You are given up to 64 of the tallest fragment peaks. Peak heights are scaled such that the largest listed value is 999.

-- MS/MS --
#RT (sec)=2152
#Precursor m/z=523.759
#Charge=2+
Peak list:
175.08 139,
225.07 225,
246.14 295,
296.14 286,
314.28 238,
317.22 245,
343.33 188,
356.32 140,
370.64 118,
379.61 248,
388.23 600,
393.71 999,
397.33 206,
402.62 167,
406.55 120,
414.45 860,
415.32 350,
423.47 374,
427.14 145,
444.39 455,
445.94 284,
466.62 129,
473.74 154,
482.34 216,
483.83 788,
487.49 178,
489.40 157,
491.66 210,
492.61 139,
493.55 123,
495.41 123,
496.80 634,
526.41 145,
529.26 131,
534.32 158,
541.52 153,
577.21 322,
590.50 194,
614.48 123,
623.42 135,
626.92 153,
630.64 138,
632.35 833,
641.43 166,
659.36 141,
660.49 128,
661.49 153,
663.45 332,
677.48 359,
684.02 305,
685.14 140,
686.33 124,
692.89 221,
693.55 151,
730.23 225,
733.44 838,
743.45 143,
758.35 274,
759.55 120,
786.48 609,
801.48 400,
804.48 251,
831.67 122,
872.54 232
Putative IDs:
1) [Formyl]-LTATEDAAAR [90%]
PTMs: formylation on the N-terminus; Formula: C42H71N13O18; Intensity explained: 27%; Bond coverage: 7 of 9; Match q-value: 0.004; Order not fixed by the main ion series: L1-T2, E5-D6
Interpreted peaks:
m/z 175.08: y1
m/z 246.14: y2
m/z 314.28: b3
m/z 317.22: y3
m/z 388.23: y4
m/z 397.33: b4-H2O
m/z 526.41: b5-H2O
m/z 632.35: y6
m/z 641.43: b6-H2O
m/z 659.36: b6
m/z 733.44: y7
m/z 801.48: b8
m/z 804.48: y8
m/z 872.54: b9

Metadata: Proteins were digested with trypsin. Low-resolution MS/MS; allow 0.5 m/z on fragment masses.